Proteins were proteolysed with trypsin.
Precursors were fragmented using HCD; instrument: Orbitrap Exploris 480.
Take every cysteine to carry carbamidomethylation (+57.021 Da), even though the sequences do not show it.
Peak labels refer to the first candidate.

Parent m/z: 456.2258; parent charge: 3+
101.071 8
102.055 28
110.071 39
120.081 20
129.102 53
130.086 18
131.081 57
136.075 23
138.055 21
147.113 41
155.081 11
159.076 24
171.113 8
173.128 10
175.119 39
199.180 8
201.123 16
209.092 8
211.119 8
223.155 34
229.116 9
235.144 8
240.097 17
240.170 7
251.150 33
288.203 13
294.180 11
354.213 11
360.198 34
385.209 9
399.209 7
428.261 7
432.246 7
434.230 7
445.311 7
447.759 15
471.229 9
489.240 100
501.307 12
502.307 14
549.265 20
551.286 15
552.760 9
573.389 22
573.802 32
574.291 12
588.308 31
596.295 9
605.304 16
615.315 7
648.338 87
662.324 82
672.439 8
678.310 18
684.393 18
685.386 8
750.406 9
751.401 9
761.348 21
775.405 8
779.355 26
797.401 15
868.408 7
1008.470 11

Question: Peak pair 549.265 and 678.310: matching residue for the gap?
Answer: gap=129.045; residue=glutamate (E); residue mass=129.043

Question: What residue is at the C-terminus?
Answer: Arginine, written R.

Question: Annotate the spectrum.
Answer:
y1 +R: 175.119
y3 +AN: 360.198
y4 +E: 489.240
y5 +V: 588.308
b5: 549.265
b6 +E: 678.310
b7 +T: 779.355
y4-H2O: 471.229
b7-H2O: 761.348
immonium E: 102.055
immonium F: 120.081

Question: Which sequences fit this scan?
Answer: KASFDETVEANR
Probability: 99%